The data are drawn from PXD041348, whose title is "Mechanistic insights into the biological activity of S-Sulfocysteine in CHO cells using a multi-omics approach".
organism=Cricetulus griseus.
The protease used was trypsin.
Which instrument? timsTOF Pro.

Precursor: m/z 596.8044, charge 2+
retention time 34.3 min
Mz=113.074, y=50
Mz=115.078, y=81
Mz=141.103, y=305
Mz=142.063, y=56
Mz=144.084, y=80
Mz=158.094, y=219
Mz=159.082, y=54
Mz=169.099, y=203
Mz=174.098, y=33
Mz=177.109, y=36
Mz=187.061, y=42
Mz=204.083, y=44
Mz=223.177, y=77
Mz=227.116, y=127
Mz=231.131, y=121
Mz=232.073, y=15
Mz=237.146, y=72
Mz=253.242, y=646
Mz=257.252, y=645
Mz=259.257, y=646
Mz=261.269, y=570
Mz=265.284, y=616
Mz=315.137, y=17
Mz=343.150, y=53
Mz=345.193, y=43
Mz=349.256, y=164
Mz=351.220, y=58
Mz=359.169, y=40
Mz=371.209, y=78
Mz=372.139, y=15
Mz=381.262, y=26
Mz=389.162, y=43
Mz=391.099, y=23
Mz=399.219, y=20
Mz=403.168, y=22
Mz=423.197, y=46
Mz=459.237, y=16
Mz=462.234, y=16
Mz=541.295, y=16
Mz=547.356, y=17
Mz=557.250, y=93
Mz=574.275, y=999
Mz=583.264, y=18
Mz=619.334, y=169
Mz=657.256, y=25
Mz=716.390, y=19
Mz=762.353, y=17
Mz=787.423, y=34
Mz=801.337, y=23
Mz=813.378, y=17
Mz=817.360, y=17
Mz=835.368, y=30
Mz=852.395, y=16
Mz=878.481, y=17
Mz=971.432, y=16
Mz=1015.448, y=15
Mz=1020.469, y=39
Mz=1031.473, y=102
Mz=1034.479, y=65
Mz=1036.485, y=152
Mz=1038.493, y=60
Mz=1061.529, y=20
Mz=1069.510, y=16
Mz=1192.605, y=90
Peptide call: [+304.2071]-AGADPAC[+57.0215]AR, high, 95%
Chemical formula: C42[13C]7H82N14[15N]2O16S; Theoretical neutral mass: 1191.5991 Da; Mass error: -4.1 ppm; Share of listed intensity explained: 22%; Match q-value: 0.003; Residues whose order the peaks leave open: G2-D4, C7-R9
Ion assignments:
| m/z | ion |
|---|---|
| 574.275 | y5 |
| 817.360 | y8 |
| 619.334 | b4 |
| 716.390 | b5 |
| 787.423 | b6 |
| 158.094 | y1-NH3 |
| 389.162 | y3-NH3 |
| 557.250 | y5-NH3 |
| 1192.605 | prec |